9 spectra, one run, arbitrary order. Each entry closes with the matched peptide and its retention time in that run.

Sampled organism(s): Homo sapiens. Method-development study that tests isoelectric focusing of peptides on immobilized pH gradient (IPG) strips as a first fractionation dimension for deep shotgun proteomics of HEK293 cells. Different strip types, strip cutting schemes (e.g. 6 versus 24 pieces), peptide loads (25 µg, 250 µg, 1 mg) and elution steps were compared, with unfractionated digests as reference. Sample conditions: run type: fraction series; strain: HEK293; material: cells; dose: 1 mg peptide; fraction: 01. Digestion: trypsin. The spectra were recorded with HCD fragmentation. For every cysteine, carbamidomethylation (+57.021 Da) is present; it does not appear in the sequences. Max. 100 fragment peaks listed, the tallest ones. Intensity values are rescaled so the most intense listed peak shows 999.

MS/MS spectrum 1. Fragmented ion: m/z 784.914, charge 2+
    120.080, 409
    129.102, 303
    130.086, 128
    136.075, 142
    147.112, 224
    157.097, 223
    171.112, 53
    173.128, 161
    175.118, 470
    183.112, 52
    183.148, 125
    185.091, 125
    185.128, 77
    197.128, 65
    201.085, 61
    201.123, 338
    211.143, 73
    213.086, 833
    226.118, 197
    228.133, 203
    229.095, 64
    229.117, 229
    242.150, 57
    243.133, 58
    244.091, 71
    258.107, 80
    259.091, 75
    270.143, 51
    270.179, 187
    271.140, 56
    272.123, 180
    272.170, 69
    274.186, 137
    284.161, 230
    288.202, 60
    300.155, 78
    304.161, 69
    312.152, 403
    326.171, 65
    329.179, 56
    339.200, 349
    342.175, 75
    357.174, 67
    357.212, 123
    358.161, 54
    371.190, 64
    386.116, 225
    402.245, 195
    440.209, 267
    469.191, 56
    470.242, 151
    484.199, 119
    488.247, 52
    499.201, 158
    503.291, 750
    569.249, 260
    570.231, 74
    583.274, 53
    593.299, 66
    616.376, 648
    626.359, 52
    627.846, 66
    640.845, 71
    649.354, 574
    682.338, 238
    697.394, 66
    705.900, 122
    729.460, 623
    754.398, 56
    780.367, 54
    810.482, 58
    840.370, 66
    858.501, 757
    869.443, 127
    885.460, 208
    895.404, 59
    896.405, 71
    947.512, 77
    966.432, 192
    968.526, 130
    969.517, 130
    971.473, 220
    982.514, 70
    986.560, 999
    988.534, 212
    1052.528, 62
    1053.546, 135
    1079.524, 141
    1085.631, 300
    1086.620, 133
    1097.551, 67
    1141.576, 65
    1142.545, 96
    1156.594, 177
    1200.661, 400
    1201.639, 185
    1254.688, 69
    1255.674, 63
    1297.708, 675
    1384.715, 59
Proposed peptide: (carb)-DLPDVQELITQVR 99%
Peak annotations: 175.118 y1 | 274.186 y2 | 402.245 y3 | 503.291 y4 | 616.376 y5 | 729.460 y6 | 858.501 y7 | 986.560 y8 | 1085.631 y9 | 1200.661 y10 | 1297.708 y11 | 649.354 y11^2+ | 705.900 y12^2+ | 272.123 b2 | 484.199 b4 | 583.274 b5 | 840.370 b7 | 640.845 y11-NH3^2+ | 183.148 internal-LP-CO | 185.091 internal-PD-CO | 211.143 internal-LP | 213.086 internal-PD | 228.133 internal-VQ | 243.133 internal-EL | 258.107 internal-QE | 312.152 internal-PDV | 326.171 internal-LPD | 329.179 internal-TQV | 357.174 internal-VQE | 371.190 internal-QEL | 440.209 internal-PDVQ | 682.338 internal-PDVQEL
Retention time: 142.6 min

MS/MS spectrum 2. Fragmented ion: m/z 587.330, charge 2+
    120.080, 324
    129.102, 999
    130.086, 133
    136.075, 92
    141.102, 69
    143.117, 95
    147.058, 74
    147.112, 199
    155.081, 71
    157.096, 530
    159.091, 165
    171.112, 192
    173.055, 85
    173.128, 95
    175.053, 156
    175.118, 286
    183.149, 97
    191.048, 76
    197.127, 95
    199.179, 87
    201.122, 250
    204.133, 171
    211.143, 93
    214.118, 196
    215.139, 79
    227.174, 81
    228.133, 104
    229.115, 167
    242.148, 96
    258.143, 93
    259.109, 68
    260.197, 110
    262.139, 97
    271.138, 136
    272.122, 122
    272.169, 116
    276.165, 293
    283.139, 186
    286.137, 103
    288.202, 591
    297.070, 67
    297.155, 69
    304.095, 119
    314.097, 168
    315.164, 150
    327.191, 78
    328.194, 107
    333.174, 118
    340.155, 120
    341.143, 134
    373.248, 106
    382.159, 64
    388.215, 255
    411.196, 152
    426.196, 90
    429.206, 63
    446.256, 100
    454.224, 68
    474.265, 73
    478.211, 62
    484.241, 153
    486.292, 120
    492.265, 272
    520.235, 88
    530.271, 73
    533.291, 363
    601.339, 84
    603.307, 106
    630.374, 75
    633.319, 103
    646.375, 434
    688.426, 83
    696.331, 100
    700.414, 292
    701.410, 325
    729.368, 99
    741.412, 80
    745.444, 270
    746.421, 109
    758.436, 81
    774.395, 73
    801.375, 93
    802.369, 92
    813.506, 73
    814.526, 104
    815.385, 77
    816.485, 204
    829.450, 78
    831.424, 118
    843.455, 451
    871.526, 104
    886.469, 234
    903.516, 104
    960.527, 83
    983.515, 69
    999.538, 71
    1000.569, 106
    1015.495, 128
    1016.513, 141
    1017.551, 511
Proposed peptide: (carb)-LGGSAVISLEGK 90%
Peak annotations: 147.112 y1 | 204.133 y2 | 333.174 y3 | 446.256 y4 | 533.291 y5 | 646.375 y6 | 745.444 y7 | 816.485 y8 | 903.516 y9 | 960.527 y10 | 1017.551 y11 | 157.096 b1 | 214.118 b2 | 271.138 b3 | 429.206 b5 | 130.086 y1-NH3 | 315.164 y3-H2O | 999.538 y11-H2O | 411.196 b5-H2O | 129.102 a1 | 258.143 internal-SAV
Retention time: 80.0 min

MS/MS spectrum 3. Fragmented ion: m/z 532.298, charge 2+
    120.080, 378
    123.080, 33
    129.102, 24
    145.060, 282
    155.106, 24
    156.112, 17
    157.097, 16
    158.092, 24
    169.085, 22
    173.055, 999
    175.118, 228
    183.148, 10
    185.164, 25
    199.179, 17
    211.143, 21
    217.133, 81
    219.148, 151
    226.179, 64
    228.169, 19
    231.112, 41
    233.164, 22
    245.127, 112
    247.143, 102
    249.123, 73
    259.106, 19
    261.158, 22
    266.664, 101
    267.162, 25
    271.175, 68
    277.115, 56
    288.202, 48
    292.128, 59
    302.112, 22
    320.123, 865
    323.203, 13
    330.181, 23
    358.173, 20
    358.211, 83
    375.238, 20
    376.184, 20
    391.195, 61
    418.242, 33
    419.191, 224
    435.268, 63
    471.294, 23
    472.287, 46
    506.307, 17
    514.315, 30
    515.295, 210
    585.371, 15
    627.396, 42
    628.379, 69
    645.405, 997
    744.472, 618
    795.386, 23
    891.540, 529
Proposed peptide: (carb)-EFVLPFLR 99%
Peak annotations: 175.118 y1 | 288.202 y2 | 435.268 y3 | 266.664 y4^2+ | 645.405 y5 | 323.203 y5^2+ | 744.472 y6 | 891.540 y7 | 173.055 b1 | 320.123 b2 | 419.191 b3 | 158.092 y1-NH3 | 271.175 y2-NH3 | 418.242 y3-NH3 | 515.295 y4-NH3 | 628.379 y5-NH3 | 302.112 b2-H2O | 145.060 a1 | 292.128 a2 | 391.195 a3 | 183.148 internal-LP-CO | 211.143 internal-LP | 217.133 internal-PF-CO | 219.148 internal-FV-CO | 233.164 internal-FL-CO | 245.127 internal-PF | 247.143 internal-FV | 261.158 internal-FL | 358.211 internal-LPF | 471.294 internal-LPFL | 120.080 imm. F
Retention time: 158.4 min

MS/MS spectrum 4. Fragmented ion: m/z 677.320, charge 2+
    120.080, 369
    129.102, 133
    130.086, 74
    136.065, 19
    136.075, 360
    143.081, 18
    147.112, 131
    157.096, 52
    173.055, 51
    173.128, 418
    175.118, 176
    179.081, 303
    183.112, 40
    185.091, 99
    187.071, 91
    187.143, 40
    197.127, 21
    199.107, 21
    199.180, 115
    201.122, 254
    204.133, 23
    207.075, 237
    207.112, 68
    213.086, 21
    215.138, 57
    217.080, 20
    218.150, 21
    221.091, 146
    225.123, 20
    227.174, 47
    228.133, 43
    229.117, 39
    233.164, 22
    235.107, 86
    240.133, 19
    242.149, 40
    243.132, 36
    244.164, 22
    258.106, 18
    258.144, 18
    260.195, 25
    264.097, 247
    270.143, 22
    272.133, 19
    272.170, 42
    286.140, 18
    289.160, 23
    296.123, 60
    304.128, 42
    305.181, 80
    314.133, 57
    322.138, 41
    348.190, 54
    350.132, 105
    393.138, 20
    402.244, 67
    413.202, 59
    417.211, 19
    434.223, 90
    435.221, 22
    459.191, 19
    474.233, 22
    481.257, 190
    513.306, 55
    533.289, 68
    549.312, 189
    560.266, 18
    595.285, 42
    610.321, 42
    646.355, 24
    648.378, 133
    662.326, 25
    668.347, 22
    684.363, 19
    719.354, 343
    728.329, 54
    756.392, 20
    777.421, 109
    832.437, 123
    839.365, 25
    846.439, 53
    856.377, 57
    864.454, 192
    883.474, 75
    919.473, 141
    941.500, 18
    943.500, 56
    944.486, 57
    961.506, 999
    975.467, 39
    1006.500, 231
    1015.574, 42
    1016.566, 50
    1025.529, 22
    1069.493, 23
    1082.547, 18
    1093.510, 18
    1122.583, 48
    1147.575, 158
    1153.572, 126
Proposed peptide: (carb)-YGEPSEVFINR 99%
Peak annotations: 175.118 y1 | 289.160 y2 | 402.244 y3 | 549.312 y4 | 648.378 y5 | 777.421 y6 | 864.454 y7 | 961.506 y8 | 481.257 y8^2+ | 1147.575 y10 | 207.075 b1 | 264.097 b2 | 393.138 b3 | 272.133 y2-NH3 | 846.439 y7-H2O | 943.500 y8-H2O | 944.486 y8-NH3 | 179.081 a1 | 157.096 internal-PS-CO | 185.091 internal-PS | 187.071 internal-GE | 201.122 internal-EV-CO | 217.080 internal-SE | 228.133 internal-IN | 229.117 internal-EV | 296.123 internal-EPS-H2O | 314.133 internal-EPS | 413.202 internal-PSEV | 560.266 internal-PSEVF | 120.080 imm. F | 136.075 imm. Y
Retention time: 67.8 min

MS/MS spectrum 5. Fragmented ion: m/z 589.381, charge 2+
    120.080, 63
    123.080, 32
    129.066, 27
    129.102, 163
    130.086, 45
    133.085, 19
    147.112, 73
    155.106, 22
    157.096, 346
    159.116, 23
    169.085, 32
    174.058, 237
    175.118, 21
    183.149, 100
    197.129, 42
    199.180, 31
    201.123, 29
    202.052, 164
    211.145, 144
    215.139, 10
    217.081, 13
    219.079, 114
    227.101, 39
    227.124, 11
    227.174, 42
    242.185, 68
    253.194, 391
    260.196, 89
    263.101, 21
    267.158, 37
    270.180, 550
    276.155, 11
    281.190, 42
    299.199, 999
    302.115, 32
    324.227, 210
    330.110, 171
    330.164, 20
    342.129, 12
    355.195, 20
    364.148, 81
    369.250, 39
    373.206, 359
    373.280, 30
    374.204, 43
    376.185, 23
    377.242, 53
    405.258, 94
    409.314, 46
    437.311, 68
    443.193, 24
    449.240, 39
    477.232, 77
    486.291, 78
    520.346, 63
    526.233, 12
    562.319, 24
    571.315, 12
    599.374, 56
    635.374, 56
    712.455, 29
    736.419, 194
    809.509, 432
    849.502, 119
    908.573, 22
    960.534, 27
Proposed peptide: (carb)-LLVPILLPEK 99%
Peak annotations: 147.112 y1 | 276.155 y2 | 373.206 y3 | 486.291 y4 | 599.374 y5 | 712.455 y6 | 809.509 y7 | 405.258 y7^2+ | 908.573 y8 | 157.096 b1 | 270.180 b2 | 369.250 b3 | 130.086 y1-NH3 | 355.195 y3-H2O | 129.102 a1 | 242.185 a2 | 324.227 internal-PIL | 437.311 internal-PILL
Retention time: 164.1 min

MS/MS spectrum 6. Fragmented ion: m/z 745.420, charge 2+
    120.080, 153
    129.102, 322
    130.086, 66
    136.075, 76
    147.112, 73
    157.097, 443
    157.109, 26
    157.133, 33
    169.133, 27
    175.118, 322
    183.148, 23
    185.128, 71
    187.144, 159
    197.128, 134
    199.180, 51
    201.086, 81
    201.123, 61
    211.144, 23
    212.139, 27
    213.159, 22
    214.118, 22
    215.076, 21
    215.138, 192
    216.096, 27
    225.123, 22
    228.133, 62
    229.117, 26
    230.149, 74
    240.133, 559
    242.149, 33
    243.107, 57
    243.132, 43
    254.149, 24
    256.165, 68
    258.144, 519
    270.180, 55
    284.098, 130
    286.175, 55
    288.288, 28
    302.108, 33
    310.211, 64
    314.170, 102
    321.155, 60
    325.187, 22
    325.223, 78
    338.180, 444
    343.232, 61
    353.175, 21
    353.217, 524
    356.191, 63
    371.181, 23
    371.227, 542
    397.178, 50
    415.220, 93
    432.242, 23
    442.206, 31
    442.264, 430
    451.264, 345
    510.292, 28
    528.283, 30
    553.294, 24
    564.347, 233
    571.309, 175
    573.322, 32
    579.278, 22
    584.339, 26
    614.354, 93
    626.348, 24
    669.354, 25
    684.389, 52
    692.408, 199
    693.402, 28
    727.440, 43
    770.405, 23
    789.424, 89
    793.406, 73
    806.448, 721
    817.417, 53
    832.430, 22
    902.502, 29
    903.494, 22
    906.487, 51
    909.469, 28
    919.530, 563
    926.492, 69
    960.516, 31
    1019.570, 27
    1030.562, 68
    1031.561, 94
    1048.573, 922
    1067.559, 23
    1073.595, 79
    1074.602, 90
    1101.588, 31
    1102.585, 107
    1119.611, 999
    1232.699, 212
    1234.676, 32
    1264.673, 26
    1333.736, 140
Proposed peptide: (carb)-LTLAELNQILYR 99%
Peak annotations: 175.118 y1 | 338.180 y2 | 451.264 y3 | 564.347 y4 | 692.408 y5 | 806.448 y6 | 919.530 y7 | 1048.573 y8 | 1119.611 y9 | 1232.699 y10 | 1333.736 y11 | 157.097 b1 | 258.144 b2 | 371.227 b3 | 442.264 b4 | 571.309 b5 | 684.389 b6 | 926.492 b8 | 157.109 y1-H2O | 321.155 y2-NH3 | 789.424 y6-NH3 | 902.502 y7-NH3 | 1030.562 y8-H2O | 1102.585 y9-NH3 | 240.133 b2-H2O | 353.217 b3-H2O | 553.294 b5-H2O | 909.469 b8-NH3 | 129.102 a1 | 230.149 a2 | 343.232 a3 | 157.133 internal-LA-CO | 185.128 internal-LA | 187.144 internal-TL-CO | 197.128 internal-TL-H2O | 201.086 internal-AE | 215.138 internal-TL | 225.123 internal-EL-H2O | 228.133 internal-LN | 242.149 internal-QI | 243.107 internal-NQ | 243.132 internal-EL | 286.175 internal-TLA | 314.170 internal-LAE | 356.191 internal-LNQ | 415.220 internal-TLAE | 136.075 imm. Y
Retention time: 166.9 min

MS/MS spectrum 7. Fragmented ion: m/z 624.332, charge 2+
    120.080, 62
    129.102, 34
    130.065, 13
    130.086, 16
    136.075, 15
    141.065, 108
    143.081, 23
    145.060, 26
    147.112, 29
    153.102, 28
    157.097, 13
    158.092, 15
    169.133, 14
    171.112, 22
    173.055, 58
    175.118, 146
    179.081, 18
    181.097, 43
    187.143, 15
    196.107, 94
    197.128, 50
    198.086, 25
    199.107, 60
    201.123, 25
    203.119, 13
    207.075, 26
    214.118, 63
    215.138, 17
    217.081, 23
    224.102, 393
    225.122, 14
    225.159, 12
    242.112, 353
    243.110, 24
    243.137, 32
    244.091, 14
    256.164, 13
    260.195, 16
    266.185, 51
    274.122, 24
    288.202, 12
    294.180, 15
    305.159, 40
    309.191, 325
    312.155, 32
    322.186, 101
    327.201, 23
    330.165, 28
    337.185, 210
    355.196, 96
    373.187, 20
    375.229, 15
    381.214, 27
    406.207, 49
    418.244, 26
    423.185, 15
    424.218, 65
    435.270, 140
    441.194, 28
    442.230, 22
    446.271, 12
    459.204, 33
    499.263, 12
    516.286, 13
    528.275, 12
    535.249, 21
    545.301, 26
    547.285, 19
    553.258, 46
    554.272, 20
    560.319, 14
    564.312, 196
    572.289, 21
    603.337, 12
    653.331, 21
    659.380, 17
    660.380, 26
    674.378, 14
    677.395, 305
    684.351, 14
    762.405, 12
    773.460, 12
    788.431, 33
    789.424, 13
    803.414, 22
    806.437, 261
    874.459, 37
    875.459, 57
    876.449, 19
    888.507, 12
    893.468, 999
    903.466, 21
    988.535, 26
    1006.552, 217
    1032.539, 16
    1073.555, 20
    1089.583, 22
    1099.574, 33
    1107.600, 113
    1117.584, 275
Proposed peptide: (carb)-PTLSEIELFR 99%
Peak annotations: 175.118 y1 | 322.186 y2 | 435.270 y3 | 564.312 y4 | 677.395 y5 | 806.437 y6 | 893.468 y7 | 1006.552 y8 | 1107.600 y9 | 141.065 b1 | 242.112 b2 | 355.196 b3 | 442.230 b4 | 684.351 b6 | 1073.555 b9 | 158.092 y1-NH3 | 305.159 y2-NH3 | 418.244 y3-NH3 | 547.285 y4-NH3 | 659.380 y5-H2O | 788.431 y6-H2O | 875.459 y7-H2O | 876.449 y7-NH3 | 988.535 y8-H2O | 1089.583 y9-H2O | 545.301 y9-H2O^2+ | 224.102 b2-H2O | 337.185 b3-H2O | 424.218 b4-H2O | 553.258 b5-H2O | 214.118 a2 | 327.201 a3 | 187.143 internal-TL-CO | 197.128 internal-TL-H2O | 201.123 internal-LS | 215.138 internal-TL | 217.081 internal-SE | 312.155 internal-LSE-H2O | 330.165 internal-LSE | 459.204 internal-SEIE | 120.080 imm. F
Retention time: 125.7 min

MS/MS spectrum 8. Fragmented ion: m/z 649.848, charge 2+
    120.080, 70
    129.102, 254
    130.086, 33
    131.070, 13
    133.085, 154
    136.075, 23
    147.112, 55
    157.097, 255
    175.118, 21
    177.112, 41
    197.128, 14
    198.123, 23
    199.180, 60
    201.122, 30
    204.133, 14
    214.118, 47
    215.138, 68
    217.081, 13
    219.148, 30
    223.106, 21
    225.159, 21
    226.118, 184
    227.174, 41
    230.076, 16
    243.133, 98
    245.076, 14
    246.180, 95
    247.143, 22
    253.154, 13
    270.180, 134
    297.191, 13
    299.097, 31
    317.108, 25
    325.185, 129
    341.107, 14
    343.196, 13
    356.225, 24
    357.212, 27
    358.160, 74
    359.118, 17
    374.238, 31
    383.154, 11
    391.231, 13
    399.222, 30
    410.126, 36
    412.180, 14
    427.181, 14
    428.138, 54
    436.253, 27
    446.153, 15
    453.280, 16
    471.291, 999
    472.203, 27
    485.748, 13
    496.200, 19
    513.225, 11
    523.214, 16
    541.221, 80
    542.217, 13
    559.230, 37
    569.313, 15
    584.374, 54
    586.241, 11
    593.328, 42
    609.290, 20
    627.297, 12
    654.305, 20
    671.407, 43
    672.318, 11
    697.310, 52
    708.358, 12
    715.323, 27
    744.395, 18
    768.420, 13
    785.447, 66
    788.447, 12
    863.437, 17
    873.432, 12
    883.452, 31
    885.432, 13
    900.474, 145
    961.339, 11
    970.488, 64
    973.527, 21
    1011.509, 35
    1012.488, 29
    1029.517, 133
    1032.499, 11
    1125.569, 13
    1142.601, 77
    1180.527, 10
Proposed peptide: (carb)-ILEDNSIPQVK 99%
Peak annotations: 147.112 y1 | 246.180 y2 | 374.238 y3 | 471.291 y4 | 584.374 y5 | 671.407 y6 | 785.447 y7 | 900.474 y8 | 1029.517 y9 | 1142.601 y10 | 157.097 b1 | 270.180 b2 | 399.222 b3 | 715.323 b6 | 130.086 y1-NH3 | 357.212 y3-NH3 | 453.280 y4-H2O | 768.420 y7-NH3 | 883.452 y8-NH3 | 1011.509 y9-H2O | 1012.488 y9-NH3 | 1125.569 y10-NH3 | 697.310 b6-H2O | 129.102 a1 | 198.123 internal-PQ-CO | 201.122 internal-SI | 215.138 internal-LE-CO | 217.081 internal-ED-CO | 226.118 internal-PQ | 230.076 internal-DN | 243.133 internal-LE | 245.076 internal-ED | 299.097 internal-DNS-H2O | 317.108 internal-DNS | 325.185 internal-PQV | 341.107 internal-EDN-H2O | 358.160 internal-LED | 359.118 internal-EDN | 446.153 internal-EDNS | 472.203 internal-LEDN
Retention time: 81.5 min

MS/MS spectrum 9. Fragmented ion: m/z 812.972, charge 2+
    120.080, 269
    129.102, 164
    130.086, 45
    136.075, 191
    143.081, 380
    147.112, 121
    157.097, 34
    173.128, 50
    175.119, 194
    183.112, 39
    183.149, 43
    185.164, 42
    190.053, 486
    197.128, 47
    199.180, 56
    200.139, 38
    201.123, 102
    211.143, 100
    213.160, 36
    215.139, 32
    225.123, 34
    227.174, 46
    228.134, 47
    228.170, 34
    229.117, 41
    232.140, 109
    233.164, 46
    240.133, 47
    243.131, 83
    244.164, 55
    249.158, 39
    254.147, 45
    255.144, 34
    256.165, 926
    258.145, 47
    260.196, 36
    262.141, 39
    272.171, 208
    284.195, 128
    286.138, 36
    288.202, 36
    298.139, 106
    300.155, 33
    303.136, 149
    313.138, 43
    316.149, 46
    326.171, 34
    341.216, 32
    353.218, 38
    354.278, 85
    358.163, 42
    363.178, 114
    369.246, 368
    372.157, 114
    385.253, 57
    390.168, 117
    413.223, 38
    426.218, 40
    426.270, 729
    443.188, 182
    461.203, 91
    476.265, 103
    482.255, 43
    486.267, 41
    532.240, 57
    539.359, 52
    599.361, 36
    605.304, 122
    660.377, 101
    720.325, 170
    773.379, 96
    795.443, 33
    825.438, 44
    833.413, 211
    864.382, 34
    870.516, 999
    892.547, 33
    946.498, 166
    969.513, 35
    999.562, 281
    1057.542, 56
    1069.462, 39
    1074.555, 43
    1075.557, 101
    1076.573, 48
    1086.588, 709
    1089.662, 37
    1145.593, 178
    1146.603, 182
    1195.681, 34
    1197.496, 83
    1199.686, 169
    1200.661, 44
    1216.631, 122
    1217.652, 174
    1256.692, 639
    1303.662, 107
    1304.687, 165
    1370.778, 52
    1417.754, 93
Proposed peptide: (carb)-VLLGLSEPIFQLPR 99%
Peak annotations: 175.119 y1 | 272.171 y2 | 385.253 y3 | 660.377 y5 | 870.516 y7 | 999.562 y8 | 1086.588 y9 | 1199.686 y10 | 1256.692 y11 | 143.081 b1 | 256.165 b2 | 369.246 b3 | 426.270 b4 | 539.359 b5 | 255.144 y2-NH3 | 228.170 a2 | 173.128 internal-LS-CO | 183.112 internal-LS-H2O | 183.149 internal-PI-CO | 199.180 internal-LL-CO | 201.123 internal-LS | 211.143 internal-PI | 227.174 internal-LL | 240.133 internal-GLS-H2O | 258.145 internal-GLS | 284.195 internal-LLG | 486.267 internal-PIFQ | 120.080 imm. F
Retention time: 190.1 min